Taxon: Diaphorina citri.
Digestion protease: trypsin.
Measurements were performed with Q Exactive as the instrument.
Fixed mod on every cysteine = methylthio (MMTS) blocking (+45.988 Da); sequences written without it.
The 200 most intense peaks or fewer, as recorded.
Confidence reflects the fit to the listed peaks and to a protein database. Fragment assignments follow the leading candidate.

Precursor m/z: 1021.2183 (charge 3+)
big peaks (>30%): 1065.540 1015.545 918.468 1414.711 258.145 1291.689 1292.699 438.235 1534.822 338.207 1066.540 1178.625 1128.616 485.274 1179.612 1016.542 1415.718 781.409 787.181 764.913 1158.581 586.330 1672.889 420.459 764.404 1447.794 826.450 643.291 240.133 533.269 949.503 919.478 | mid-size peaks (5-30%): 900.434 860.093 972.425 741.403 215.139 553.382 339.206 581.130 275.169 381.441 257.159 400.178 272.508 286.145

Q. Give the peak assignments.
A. 275.169 is y2 +QK, 438.235 is y3 +Y, 781.409 is y6 +ETL, 918.468 is y7 +H, 1065.540 is y8 +F, 533.269 is y8 2+, 1178.625 is y9 +L, 1291.689 is y10 +I, 1447.794 is y12 +GV, 1534.822 is y13 +S, 338.207 is b3 +(-17.03)-QLL, 485.274 is b4 +F, 586.330 is b5 +T, 1015.545 is b9, 1128.616 is b10 +I, 1414.711 is b13 +GDN, 764.404 is b14 2+ +I, 257.159 is y2-H2O, 258.145 is y2-NH3, 215.139 is int. TL, 919.478 is y7 13C, 1016.542 is b9 13C, 1066.540 is y8 13C, 1292.699 is y10 13C, 1415.718 is b13 13C

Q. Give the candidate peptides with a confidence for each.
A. (-17.03)-QLLFTSDKVIGDNISGVILFHETLYQK [very high, 99%]

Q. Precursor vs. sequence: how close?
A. Taking 1021.2130 as the calculated m/z, the error equals +5.2 ppm.

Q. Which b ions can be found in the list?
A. b3, b4, b5, b9, b10, b13 and b14.